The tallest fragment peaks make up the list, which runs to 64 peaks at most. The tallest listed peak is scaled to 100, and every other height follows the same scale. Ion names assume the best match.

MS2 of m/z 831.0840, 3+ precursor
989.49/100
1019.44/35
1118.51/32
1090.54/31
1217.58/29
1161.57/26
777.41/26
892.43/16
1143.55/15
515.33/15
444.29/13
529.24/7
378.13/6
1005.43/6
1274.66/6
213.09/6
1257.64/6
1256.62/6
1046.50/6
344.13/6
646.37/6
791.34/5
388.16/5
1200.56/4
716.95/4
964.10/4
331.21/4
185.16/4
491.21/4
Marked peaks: {"331.21": "y3+ +VGR", "444.29": "y4+ +I", "515.33": "y5+ +A", "646.37": "y6+ +M", "777.41": "y7+ +M", "892.43": "y8+ +D", "989.49": "y9+ +P", "1090.54": "y10+ +T", "1161.57": "y11+ +A", "1274.66": "y12+ +I", "529.24": "b5+", "1019.44": "b9+", "1118.51": "b10+ +V", "1217.58": "b11+ +V", "1143.55": "y11-H2O+", "1257.64": "y12-NH3+", "1200.56": "b11-NH3+", "213.09": "PD internal", "344.13": "PDM internal", "378.13": "DFD internal", "491.21": "LDFD internal"}
Top hit: IN(+0.98)GGWLDFDVVIATPDMMAIVGR (highly likely, 90%)
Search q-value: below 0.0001
From protein: Large ribosomal subunit protein uL1 (rplA, Q8DSY0)
Position in protein: 104-126
Species: Streptococcus mutans
Measured neutral mass: 2490.230 Da
Residues whose order the peaks leave open: I1-W5, L6-D9, V21-R23

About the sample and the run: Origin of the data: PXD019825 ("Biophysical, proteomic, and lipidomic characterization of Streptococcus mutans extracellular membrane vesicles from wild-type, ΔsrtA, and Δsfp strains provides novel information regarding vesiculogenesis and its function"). Organism: Streptococcus mutans serotype C. The sample: material: cytoplasmic membrane; medium: Terleckyj defined medium; genotype: sfp deletion. Proteolysis: trypsin. The instrument used was Q Exactive HF.